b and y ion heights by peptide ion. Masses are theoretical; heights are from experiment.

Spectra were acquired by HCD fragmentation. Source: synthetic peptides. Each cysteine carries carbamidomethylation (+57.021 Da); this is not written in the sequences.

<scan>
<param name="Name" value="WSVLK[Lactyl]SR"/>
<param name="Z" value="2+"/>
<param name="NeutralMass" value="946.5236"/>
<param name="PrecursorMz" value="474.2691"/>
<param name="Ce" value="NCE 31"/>
<ms2>
<peak mz="175.119" height="460" label="y1"/>
<peak mz="262.151" height="303" label="y2"/>
<peak mz="274.119" height="676" label="b2"/>
<peak mz="288.179" height="170" label="y4 2+"/>
<peak mz="337.713" height="52" label="y5 2+"/>
<peak mz="373.187" height="77" label="b3"/>
<peak mz="462.267" height="547" label="y3"/>
<peak mz="486.271" height="19" label="b4"/>
<peak mz="575.351" height="858" label="y4"/>
<peak mz="674.420" height="846" label="y5"/>
<peak mz="761.452" height="999" label="y6"/>
</ms2>
</scan>

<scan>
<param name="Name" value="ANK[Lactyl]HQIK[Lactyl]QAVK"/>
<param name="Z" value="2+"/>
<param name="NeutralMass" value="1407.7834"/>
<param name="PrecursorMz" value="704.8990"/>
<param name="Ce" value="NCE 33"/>
<ms2>
<peak mz="147.113" height="999" label="y1"/>
<peak mz="186.087" height="166" label="b2"/>
<peak mz="246.181" height="456" label="y2"/>
<peak mz="317.218" height="417" label="y3"/>
<peak mz="386.203" height="882" label="b3"/>
<peak mz="445.277" height="327" label="y4"/>
<peak mz="482.764" height="290" label="b7 2+"/>
<peak mz="512.301" height="449" label="y8 2+"/>
<peak mz="523.262" height="460" label="b4"/>
<peak mz="546.793" height="541" label="b8 2+"/>
<peak mz="582.312" height="406" label="b9 2+"/>
<peak mz="612.359" height="502" label="y9 2+"/>
<peak mz="631.846" height="94" label="b10 2+"/>
<peak mz="645.393" height="641" label="y5"/>
<peak mz="651.321" height="738" label="b5"/>
<peak mz="669.380" height="257" label="y10 2+"/>
<peak mz="758.477" height="571" label="y6"/>
<peak mz="764.405" height="727" label="b6"/>
<peak mz="886.536" height="902" label="y7"/>
<peak mz="964.521" height="579" label="b7"/>
<peak mz="1023.595" height="933" label="y8"/>
<peak mz="1092.580" height="240" label="b8"/>
<peak mz="1163.617" height="502" label="b9"/>
<peak mz="1223.711" height="111" label="y9"/>
<peak mz="1262.685" height="162" label="b10"/>
</ms2>
</scan>

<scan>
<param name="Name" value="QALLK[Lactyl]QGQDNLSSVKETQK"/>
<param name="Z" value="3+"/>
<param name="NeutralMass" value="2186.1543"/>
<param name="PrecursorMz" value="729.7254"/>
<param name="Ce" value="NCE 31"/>
<ms2>
<peak mz="147.113" height="736" label="y1"/>
<peak mz="200.103" height="986" label="b2"/>
<peak mz="275.171" height="449" label="y2"/>
<peak mz="313.187" height="999" label="b3"/>
<peak mz="366.716" height="125" label="y6 2+"/>
<peak mz="376.219" height="451" label="y3"/>
<peak mz="406.237" height="56" label="b7 2+"/>
<peak mz="426.271" height="257" label="b4"/>
<peak mz="453.748" height="69" label="y8 2+"/>
<peak mz="470.267" height="65" label="b8 2+"/>
<peak mz="505.262" height="649" label="y4"/>
<peak mz="624.825" height="103" label="y11 2+"/>
<peak mz="626.387" height="66" label="b5"/>
<peak mz="633.357" height="410" label="y5"/>
<peak mz="641.344" height="46" label="b11 2+"/>
<peak mz="688.854" height="185" label="y12 2+"/>
<peak mz="717.365" height="463" label="y13 2+"/>
<peak mz="732.425" height="60" label="y6"/>
<peak mz="754.446" height="18" label="b6"/>
<peak mz="781.394" height="520" label="y14 2+"/>
<peak mz="811.467" height="708" label="b7"/>
<peak mz="819.457" height="264" label="y7"/>
<peak mz="881.453" height="368" label="y15 2+"/>
<peak mz="906.479" height="891" label="b16 2+"/>
<peak mz="906.489" height="891" label="y8"/>
<peak mz="937.995" height="28" label="y16 2+"/>
<peak mz="994.537" height="396" label="y17 2+"/>
<peak mz="1019.573" height="60" label="y9"/>
<peak mz="1054.553" height="313" label="b9"/>
<peak mz="1133.616" height="133" label="y10"/>
<peak mz="1248.643" height="67" label="y11"/>
<peak mz="1433.723" height="57" label="y13"/>
</ms2>
</scan>

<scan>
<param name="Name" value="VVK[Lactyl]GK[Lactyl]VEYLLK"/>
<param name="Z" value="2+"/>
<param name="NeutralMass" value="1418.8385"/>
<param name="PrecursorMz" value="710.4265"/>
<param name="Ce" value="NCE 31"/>
<ms2>
<peak mz="147.113" height="450" label="y1"/>
<peak mz="199.144" height="375" label="b2"/>
<peak mz="260.197" height="324" label="y2"/>
<peak mz="328.703" height="1" label="b5 2+"/>
<peak mz="373.281" height="172" label="y3"/>
<peak mz="378.237" height="9" label="b6 2+"/>
<peak mz="399.260" height="316" label="b3"/>
<peak mz="442.758" height="10" label="b7 2+"/>
<peak mz="456.282" height="79" label="b4"/>
<peak mz="482.789" height="30" label="y7 2+"/>
<peak mz="536.344" height="221" label="y4"/>
<peak mz="611.358" height="457" label="y9 2+"/>
<peak mz="637.374" height="3" label="b10 2+"/>
<peak mz="656.398" height="47" label="b5"/>
<peak mz="660.892" height="73" label="y10 2+"/>
<peak mz="665.387" height="234" label="y5"/>
<peak mz="755.466" height="8" label="b6"/>
<peak mz="764.455" height="311" label="y6"/>
<peak mz="884.509" height="11" label="b7"/>
<peak mz="964.571" height="187" label="y7"/>
<peak mz="1021.593" height="999" label="y8"/>
<peak mz="1047.572" height="38" label="b8"/>
<peak mz="1160.656" height="7" label="b9"/>
<peak mz="1221.709" height="533" label="y9"/>
<peak mz="1320.777" height="14" label="y10"/>
</ms2>
</scan>

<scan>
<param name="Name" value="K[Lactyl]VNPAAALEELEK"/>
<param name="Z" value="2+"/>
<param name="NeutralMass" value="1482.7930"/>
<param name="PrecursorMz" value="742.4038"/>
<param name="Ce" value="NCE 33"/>
<ms2>
<peak mz="147.113" height="175" label="y1"/>
<peak mz="276.155" height="73" label="y2"/>
<peak mz="300.192" height="407" label="b2"/>
<peak mz="389.239" height="85" label="y3"/>
<peak mz="414.235" height="465" label="b3"/>
<peak mz="518.282" height="127" label="y4"/>
<peak mz="535.790" height="109" label="y10 2+"/>
<peak mz="582.325" height="21" label="b5"/>
<peak mz="647.325" height="181" label="y5"/>
<peak mz="724.399" height="37" label="b7"/>
<peak mz="760.409" height="199" label="y6"/>
<peak mz="831.446" height="283" label="y7"/>
<peak mz="902.483" height="414" label="y8"/>
<peak mz="973.520" height="151" label="y9"/>
<peak mz="1070.573" height="999" label="y10"/>
<peak mz="1184.616" height="625" label="y11"/>
<peak mz="1283.684" height="74" label="y12"/>
</ms2>
</scan>

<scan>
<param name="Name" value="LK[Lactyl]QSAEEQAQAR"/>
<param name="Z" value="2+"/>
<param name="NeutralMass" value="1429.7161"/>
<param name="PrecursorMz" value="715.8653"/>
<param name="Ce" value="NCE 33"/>
<ms2>
<peak mz="175.119" height="72" label="y1"/>
<peak mz="246.156" height="61" label="y2"/>
<peak mz="314.207" height="492" label="b2"/>
<peak mz="374.215" height="76" label="y3"/>
<peak mz="442.266" height="88" label="b3"/>
<peak mz="445.252" height="111" label="y4"/>
<peak mz="529.298" height="20" label="b4"/>
<peak mz="573.310" height="139" label="y5"/>
<peak mz="659.323" height="27" label="y11 2+"/>
<peak mz="702.353" height="191" label="y6"/>
<peak mz="831.396" height="280" label="y7"/>
<peak mz="902.433" height="279" label="y8"/>
<peak mz="989.465" height="829" label="y9"/>
<peak mz="1117.523" height="999" label="y10"/>
<peak mz="1317.639" height="14" label="y11"/>
</ms2>
</scan>

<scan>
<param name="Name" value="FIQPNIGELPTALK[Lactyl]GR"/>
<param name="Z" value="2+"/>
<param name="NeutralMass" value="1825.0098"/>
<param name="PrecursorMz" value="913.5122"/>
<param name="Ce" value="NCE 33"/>
<ms2>
<peak mz="175.119" height="38" label="y1"/>
<peak mz="232.140" height="54" label="y2"/>
<peak mz="261.160" height="152" label="b2"/>
<peak mz="389.218" height="128" label="b3"/>
<peak mz="432.257" height="59" label="y3"/>
<peak mz="464.285" height="4" label="y8 2+"/>
<peak mz="486.271" height="3" label="b4"/>
<peak mz="545.341" height="46" label="y4"/>
<peak mz="600.314" height="13" label="b5"/>
<peak mz="616.378" height="39" label="y5"/>
<peak mz="713.398" height="25" label="b6"/>
<peak mz="717.425" height="27" label="y6"/>
<peak mz="719.407" height="85" label="y13 2+"/>
<peak mz="814.478" height="713" label="y7"/>
<peak mz="899.462" height="10" label="b8"/>
<peak mz="927.562" height="281" label="y8"/>
<peak mz="1012.546" height="7" label="b9"/>
<peak mz="1056.605" height="116" label="y9"/>
<peak mz="1113.626" height="820" label="y10"/>
<peak mz="1226.710" height="176" label="y11"/>
<peak mz="1340.753" height="124" label="y12"/>
<peak mz="1394.768" height="9" label="b13"/>
<peak mz="1437.806" height="999" label="y13"/>
<peak mz="1565.865" height="28" label="y14"/>
</ms2>
</scan>

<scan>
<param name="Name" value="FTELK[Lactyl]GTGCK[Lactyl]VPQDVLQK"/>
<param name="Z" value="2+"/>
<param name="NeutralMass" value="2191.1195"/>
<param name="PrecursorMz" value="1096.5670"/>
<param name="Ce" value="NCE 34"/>
<ms2>
<peak mz="147.113" height="50" label="y1"/>
<peak mz="249.123" height="95" label="b2"/>
<peak mz="275.171" height="57" label="y2"/>
<peak mz="378.166" height="155" label="b3"/>
<peak mz="388.255" height="121" label="y3"/>
<peak mz="487.324" height="80" label="y4"/>
<peak mz="491.250" height="50" label="b4"/>
<peak mz="602.351" height="68" label="y5"/>
<peak mz="633.805" height="58" label="b10 2+"/>
<peak mz="691.366" height="27" label="b5"/>
<peak mz="748.388" height="30" label="b6"/>
<peak mz="795.895" height="25" label="b13 2+"/>
<peak mz="827.462" height="999" label="y7"/>
<peak mz="849.435" height="24" label="b7"/>
<peak mz="926.531" height="118" label="y8"/>
<peak mz="1126.647" height="38" label="y9"/>
<peak mz="1343.699" height="36" label="y11"/>
<peak mz="1501.768" height="41" label="y13"/>
<peak mz="1590.783" height="82" label="b13"/>
</ms2>
</scan>

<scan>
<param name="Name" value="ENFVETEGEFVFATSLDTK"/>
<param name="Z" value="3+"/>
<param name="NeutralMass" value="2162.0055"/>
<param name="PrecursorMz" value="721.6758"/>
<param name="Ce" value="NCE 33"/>
<ms2>
<peak mz="147.113" height="371" label="y1"/>
<peak mz="244.093" height="297" label="b2"/>
<peak mz="248.160" height="339" label="y2"/>
<peak mz="363.187" height="213" label="y3"/>
<peak mz="391.161" height="202" label="b3"/>
<peak mz="476.271" height="174" label="y4"/>
<peak mz="563.304" height="234" label="y5"/>
<peak mz="619.272" height="105" label="b5"/>
<peak mz="664.351" height="383" label="y6"/>
<peak mz="735.388" height="604" label="y7"/>
<peak mz="882.457" height="999" label="y8"/>
<peak mz="981.525" height="265" label="y9"/>
<peak mz="1035.427" height="154" label="b9"/>
<peak mz="1128.594" height="119" label="y10"/>
<peak mz="1182.495" height="105" label="b10"/>
</ms2>
</scan>

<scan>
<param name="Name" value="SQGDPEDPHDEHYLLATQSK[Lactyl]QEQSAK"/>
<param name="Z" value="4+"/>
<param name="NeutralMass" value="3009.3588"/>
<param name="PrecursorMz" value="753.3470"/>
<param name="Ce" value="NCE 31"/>
<ms2>
<peak mz="147.113" height="239" label="y1"/>
<peak mz="216.098" height="999" label="b2"/>
<peak mz="218.150" height="144" label="y2"/>
<peak mz="273.119" height="111" label="b3"/>
<peak mz="281.645" height="9" label="y5 2+"/>
<peak mz="305.182" height="356" label="y3"/>
<peak mz="388.146" height="206" label="b4"/>
<peak mz="433.241" height="150" label="y4"/>
<peak mz="445.733" height="100" label="y7 2+"/>
<peak mz="485.199" height="95" label="b5"/>
<peak mz="489.249" height="118" label="y8 2+"/>
<peak mz="503.196" height="44" label="b13 3+"/>
<peak mz="540.890" height="23" label="b14 3+"/>
<peak mz="562.283" height="231" label="y5"/>
<peak mz="602.264" height="27" label="b16 3+"/>
<peak mz="614.242" height="7" label="b6"/>
<peak mz="639.320" height="12" label="y11 2+"/>
<peak mz="672.758" height="53" label="b12 2+"/>
<peak mz="683.336" height="4" label="y17 3+"/>
<peak mz="690.342" height="399" label="y6"/>
<peak mz="729.269" height="145" label="b7"/>
<peak mz="810.832" height="151" label="b14 2+"/>
<peak mz="867.374" height="79" label="b15 2+"/>
<peak mz="875.081" height="24" label="y22 3+"/>
<peak mz="890.458" height="243" label="y7"/>
<peak mz="902.892" height="44" label="b16 2+"/>
<peak mz="932.430" height="12" label="y24 3+"/>
<peak mz="953.416" height="61" label="b17 2+"/>
<peak mz="963.380" height="18" label="b9"/>
<peak mz="966.987" height="26" label="y16 2+"/>
<peak mz="977.490" height="489" label="y8"/>
<peak mz="1017.445" height="57" label="b18 2+"/>
<peak mz="1024.500" height="10" label="y17 2+"/>
<peak mz="1060.961" height="36" label="b19 2+"/>
<peak mz="1105.548" height="139" label="y9"/>
<peak mz="1141.556" height="39" label="y19 2+"/>
<peak mz="1206.596" height="206" label="y10"/>
<peak mz="1263.591" height="62" label="y21 2+"/>
<peak mz="1277.633" height="169" label="y11"/>
<peak mz="1390.717" height="27" label="y12"/>
<peak mz="1503.801" height="23" label="y13"/>
<peak mz="1620.656" height="23" label="b14"/>
<peak mz="1804.777" height="25" label="b16"/>
</ms2>
</scan>

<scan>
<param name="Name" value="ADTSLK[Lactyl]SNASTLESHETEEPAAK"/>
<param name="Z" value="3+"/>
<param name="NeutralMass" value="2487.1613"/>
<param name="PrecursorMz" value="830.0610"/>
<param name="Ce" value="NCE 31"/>
<ms2>
<peak mz="145.097" height="293" label="y3 2+"/>
<peak mz="147.113" height="299" label="y1"/>
<peak mz="187.071" height="388" label="b2"/>
<peak mz="218.150" height="121" label="y2"/>
<peak mz="288.119" height="280" label="b3"/>
<peak mz="375.151" height="105" label="b4"/>
<peak mz="386.240" height="653" label="y4"/>
<peak mz="445.217" height="39" label="b8 2+"/>
<peak mz="488.235" height="81" label="b5"/>
<peak mz="506.241" height="115" label="y9 2+"/>
<peak mz="515.282" height="120" label="y5"/>
<peak mz="549.757" height="64" label="y10 2+"/>
<peak mz="644.325" height="105" label="y6"/>
<peak mz="670.820" height="23" label="y12 2+"/>
<peak mz="688.351" height="218" label="b6"/>
<peak mz="695.838" height="14" label="b13 2+"/>
<peak mz="721.344" height="136" label="y13 2+"/>
<peak mz="739.354" height="49" label="b14 2+"/>
<peak mz="745.373" height="108" label="y7"/>
<peak mz="764.860" height="189" label="y14 2+"/>
<peak mz="775.383" height="8" label="b7"/>
<peak mz="800.378" height="136" label="y15 2+"/>
<peak mz="807.884" height="220" label="b15 2+"/>
<peak mz="857.400" height="187" label="y16 2+"/>
<peak mz="874.415" height="336" label="y8"/>
<peak mz="889.426" height="201" label="b8"/>
<peak mz="900.916" height="999" label="y17 2+"/>
<peak mz="960.463" height="971" label="b9"/>
<peak mz="987.450" height="29" label="b18 2+"/>
<peak mz="1000.974" height="425" label="y18 2+"/>
<peak mz="1011.474" height="85" label="y9"/>
<peak mz="1057.516" height="103" label="y19 2+"/>
<peak mz="1100.498" height="30" label="b20 2+"/>
<peak mz="1101.032" height="77" label="y20 2+"/>
<peak mz="1148.543" height="41" label="b11"/>
<peak mz="1151.556" height="23" label="y21 2+"/>
<peak mz="1227.549" height="109" label="y11"/>
<peak mz="1340.633" height="97" label="y12"/>
<peak mz="1441.681" height="60" label="y13"/>
<peak mz="1477.702" height="12" label="b14"/>
<peak mz="1528.713" height="117" label="y14"/>
<peak mz="1599.750" height="16" label="y15"/>
<peak mz="1713.793" height="91" label="y16"/>
</ms2>
</scan>

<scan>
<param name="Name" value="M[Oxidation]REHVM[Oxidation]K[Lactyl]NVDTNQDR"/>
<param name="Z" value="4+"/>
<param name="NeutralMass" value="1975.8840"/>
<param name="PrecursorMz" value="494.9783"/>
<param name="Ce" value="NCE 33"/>
<ms2>
<peak mz="175.119" height="364" label="y1"/>
<peak mz="285.626" height="48" label="b4 2+"/>
<peak mz="290.146" height="155" label="y2"/>
<peak mz="335.160" height="114" label="b5 2+"/>
<peak mz="339.493" height="84" label="b7 3+"/>
<peak mz="377.508" height="85" label="b8 3+"/>
<peak mz="408.678" height="184" label="b6 2+"/>
<peak mz="410.530" height="42" label="b9 3+"/>
<peak mz="418.204" height="478" label="y3"/>
<peak mz="433.186" height="49" label="b3"/>
<peak mz="482.555" height="28" label="b11 3+"/>
<peak mz="508.736" height="293" label="b7 2+"/>
<peak mz="532.247" height="405" label="y4"/>
<peak mz="565.758" height="999" label="b8 2+"/>
<peak mz="570.245" height="189" label="b4"/>
<peak mz="615.292" height="157" label="b9 2+"/>
<peak mz="633.295" height="539" label="y5"/>
<peak mz="669.314" height="164" label="b5"/>
<peak mz="672.805" height="105" label="b10 2+"/>
<peak mz="748.322" height="365" label="y6"/>
<peak mz="816.349" height="90" label="b6"/>
</ms2>
</scan>

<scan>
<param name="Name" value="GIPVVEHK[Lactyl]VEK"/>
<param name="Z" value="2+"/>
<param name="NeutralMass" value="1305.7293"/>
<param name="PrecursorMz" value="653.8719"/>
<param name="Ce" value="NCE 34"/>
<ms2>
<peak mz="147.113" height="186" label="y1"/>
<peak mz="171.113" height="45" label="b2"/>
<peak mz="268.166" height="48" label="b3"/>
<peak mz="276.155" height="156" label="y2"/>
<peak mz="367.234" height="19" label="b4"/>
<peak mz="375.224" height="156" label="y3"/>
<peak mz="470.759" height="114" label="y7 2+"/>
<peak mz="520.293" height="102" label="y8 2+"/>
<peak mz="568.819" height="999" label="y9 2+"/>
<peak mz="575.340" height="127" label="y4"/>
<peak mz="712.399" height="194" label="y5"/>
<peak mz="841.441" height="281" label="y6"/>
<peak mz="940.510" height="664" label="y7"/>
<peak mz="1039.578" height="177" label="y8"/>
<peak mz="1136.631" height="273" label="y9"/>
</ms2>
</scan>

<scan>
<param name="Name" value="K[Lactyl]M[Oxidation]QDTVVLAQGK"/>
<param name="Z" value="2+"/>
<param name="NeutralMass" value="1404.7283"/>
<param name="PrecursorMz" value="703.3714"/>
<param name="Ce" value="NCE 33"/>
<ms2>
<peak mz="147.113" height="541" label="y1"/>
<peak mz="204.134" height="695" label="y2"/>
<peak mz="332.193" height="627" label="y3"/>
<peak mz="348.159" height="667" label="b2"/>
<peak mz="403.230" height="999" label="y4"/>
<peak mz="476.217" height="140" label="b3"/>
<peak mz="516.314" height="836" label="y5"/>
<peak mz="591.244" height="235" label="b4"/>
<peak mz="603.313" height="83" label="y11 2+"/>
<peak mz="615.382" height="487" label="y6"/>
<peak mz="714.451" height="277" label="y7"/>
<peak mz="791.360" height="111" label="b6"/>
<peak mz="815.499" height="366" label="y8"/>
<peak mz="890.429" height="306" label="b7"/>
<peak mz="930.525" height="447" label="y9"/>
<peak mz="1058.584" height="905" label="y10"/>
<peak mz="1205.620" height="188" label="y11"/>
</ms2>
</scan>